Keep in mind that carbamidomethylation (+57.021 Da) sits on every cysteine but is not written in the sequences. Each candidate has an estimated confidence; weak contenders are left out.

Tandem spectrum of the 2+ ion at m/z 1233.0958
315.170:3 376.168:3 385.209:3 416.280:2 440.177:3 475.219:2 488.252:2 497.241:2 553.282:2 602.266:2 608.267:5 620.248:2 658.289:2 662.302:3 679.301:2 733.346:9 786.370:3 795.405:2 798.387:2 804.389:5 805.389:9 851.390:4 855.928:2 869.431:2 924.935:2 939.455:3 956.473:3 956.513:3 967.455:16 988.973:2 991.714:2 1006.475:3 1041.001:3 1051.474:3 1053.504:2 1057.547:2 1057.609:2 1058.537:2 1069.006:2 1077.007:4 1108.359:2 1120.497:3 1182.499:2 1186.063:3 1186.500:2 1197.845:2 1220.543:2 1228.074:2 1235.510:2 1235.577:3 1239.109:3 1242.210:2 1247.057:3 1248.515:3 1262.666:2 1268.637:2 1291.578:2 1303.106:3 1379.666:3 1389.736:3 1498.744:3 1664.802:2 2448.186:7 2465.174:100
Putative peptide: ALEAAGGYAYPESQTPWQEIQR
Estimated confidence: highly likely
PTMs: none | Bonds covered: 6 of 21 | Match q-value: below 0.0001 | Observed mass: 2464.177 Da | Stretches of unproven order: A1-A4, A5-Y8, P11-Q14, P16-R22
Fragment matches: b(4) (385.209) | b(8) (733.346) | b(9)-18 (786.370) | b(9) (804.389) | y(7)-17 (939.455) | y(7) (956.513) | b(10) (967.455) | y(18)(2+) (1041.001) | y(8) (1057.547) | y(12) (1498.744) | p (2465.174)

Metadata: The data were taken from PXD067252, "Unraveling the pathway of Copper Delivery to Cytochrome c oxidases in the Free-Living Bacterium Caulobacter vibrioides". This sample is of Caulobacter vibrioides NA1000 origin. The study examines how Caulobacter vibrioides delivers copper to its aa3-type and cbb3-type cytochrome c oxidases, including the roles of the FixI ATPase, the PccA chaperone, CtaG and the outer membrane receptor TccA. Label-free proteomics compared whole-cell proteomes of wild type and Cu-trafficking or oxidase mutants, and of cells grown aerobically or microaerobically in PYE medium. Recorded for this sample: strain: NA1000; material: whole cells. Protein cleavage by trypsin. Spectra were acquired on timsTOF Pro.